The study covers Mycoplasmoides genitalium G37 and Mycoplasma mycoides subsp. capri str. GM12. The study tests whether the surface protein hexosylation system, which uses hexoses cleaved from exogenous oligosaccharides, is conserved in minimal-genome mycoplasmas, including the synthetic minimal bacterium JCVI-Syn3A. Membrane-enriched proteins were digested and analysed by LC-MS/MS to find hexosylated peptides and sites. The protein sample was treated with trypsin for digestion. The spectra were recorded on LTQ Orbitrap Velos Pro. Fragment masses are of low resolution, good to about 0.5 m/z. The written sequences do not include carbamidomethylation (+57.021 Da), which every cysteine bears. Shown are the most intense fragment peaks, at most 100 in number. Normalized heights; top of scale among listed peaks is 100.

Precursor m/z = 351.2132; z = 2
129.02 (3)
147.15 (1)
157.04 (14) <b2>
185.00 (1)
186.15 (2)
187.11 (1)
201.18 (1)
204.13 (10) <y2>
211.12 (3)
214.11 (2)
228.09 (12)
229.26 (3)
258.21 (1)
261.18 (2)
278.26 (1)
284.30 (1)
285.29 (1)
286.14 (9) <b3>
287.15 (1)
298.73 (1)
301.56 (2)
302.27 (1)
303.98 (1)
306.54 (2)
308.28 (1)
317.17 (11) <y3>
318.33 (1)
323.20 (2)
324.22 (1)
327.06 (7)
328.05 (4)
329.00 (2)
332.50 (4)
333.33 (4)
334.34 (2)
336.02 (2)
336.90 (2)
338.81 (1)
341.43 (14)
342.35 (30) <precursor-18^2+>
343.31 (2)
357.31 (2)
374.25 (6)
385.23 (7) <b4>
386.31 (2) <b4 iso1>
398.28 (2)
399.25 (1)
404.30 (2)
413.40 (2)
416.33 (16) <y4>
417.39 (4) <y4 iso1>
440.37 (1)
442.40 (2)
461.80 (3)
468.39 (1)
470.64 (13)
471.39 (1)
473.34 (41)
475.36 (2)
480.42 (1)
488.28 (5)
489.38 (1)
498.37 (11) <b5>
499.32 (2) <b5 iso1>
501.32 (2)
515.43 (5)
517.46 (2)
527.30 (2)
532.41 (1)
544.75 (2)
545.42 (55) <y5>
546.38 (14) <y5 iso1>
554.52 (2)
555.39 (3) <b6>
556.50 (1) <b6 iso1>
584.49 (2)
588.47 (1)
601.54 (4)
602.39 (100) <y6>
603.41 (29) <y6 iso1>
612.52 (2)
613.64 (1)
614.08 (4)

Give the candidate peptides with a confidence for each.
  VGEVIGK [high]

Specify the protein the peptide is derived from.
DNA topoisomerase (ATP-hydrolyzing) (parC, A0A385GKP8, Mycoplasmoides gallisepticum), residues 68 to 74; it is shared, with other genes numbering 4.

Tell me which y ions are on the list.
y2, y3, y4, y5 and y6.

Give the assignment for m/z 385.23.
You are looking at b4 at m/z 385.23, which corresponds to the first 4 residues (VGEV), charge 1+.